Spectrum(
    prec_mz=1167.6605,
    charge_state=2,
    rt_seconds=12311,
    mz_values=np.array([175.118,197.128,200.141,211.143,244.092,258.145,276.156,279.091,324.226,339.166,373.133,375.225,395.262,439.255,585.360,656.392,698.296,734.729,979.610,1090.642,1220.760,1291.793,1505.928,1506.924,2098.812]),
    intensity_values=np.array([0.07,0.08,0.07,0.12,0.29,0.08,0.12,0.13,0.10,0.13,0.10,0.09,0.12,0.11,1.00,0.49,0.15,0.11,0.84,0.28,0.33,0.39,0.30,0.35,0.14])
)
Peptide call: ELNEETITLALQPLLAPLVEK [0.90]
Monoisotopic mass: 2333.3094 Da
Precursor mass error: -1.3 ppm
Explained intensity: 90%
Protein match: endopeptidase La (PA4576, Q9HVK8)
Protein positions: 240-260
Stretches of unproven order: E1-I7, T8-L9, L11-Q12, P13-L15, P17-L18, E20-K21
Identified fragments:
585.360: y5
979.610: y9
656.392: y6
1291.793: y12
1506.924: y14 isotope
1220.760: y11
1505.928: y14
244.092: internal NE
1090.642: y10-NH3
698.296: b6-H2O
339.166: b3-H2O
211.143: internal PL
395.262: internal PLLA
276.156: y2
439.255: internal PLVE
373.133: internal NEE
324.226: internal PLL
375.225: y3
258.145: y2-H2O

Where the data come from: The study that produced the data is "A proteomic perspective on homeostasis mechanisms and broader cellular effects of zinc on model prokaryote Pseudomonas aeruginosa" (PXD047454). Sample species: Pseudomonas aeruginosa PAO1. Sample details: material: cells; medium: M9 minimal medium; time: 16 h (mid-log phase). The sample was digested using trypsin. Instrument used: Q Exactive.